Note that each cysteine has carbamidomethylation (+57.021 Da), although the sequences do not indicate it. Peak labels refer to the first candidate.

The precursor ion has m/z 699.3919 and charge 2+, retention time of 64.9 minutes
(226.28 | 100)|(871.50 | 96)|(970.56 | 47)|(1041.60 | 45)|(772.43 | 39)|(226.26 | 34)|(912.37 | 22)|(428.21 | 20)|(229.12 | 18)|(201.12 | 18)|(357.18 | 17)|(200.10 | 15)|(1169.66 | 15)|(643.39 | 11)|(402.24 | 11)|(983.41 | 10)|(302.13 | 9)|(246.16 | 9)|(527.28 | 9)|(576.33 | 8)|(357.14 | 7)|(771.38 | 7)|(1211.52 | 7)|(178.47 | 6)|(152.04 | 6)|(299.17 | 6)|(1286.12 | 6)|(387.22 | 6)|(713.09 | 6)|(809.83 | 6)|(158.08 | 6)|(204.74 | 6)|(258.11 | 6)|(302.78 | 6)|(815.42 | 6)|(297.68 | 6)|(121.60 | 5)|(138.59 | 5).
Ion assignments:
200.10,internal-QA
201.12,a2
229.12,b2
246.16,y2
258.11,internal-EQ
299.17,internal-QAV
357.18,b3
402.24,y4
428.21,b4
527.28,b5
576.33,y11-H2O++
643.39,y6
772.43,y7
871.50,y8
970.56,y9
1041.60,y10
1169.66,y11
Peptide call: VEQAVVEQLGVAR (99%)
Modifications: none
Bonds covered: 8 of 12
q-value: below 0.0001
Precursor neutral mass: 1396.769 Da
Residues the ladder does not order: V1-E2, Q8-L9, G10-V11, A12-R13

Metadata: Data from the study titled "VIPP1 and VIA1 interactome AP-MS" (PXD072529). Organisms in this study: Synechocystis sp. PCC 6803 and Chlamydomonas reinhardtii. Sample conditions: extract: co-immunoprecipitation eluate, in-gel trypsin digest. Digestion: trypsin. Fragmentation: HCD.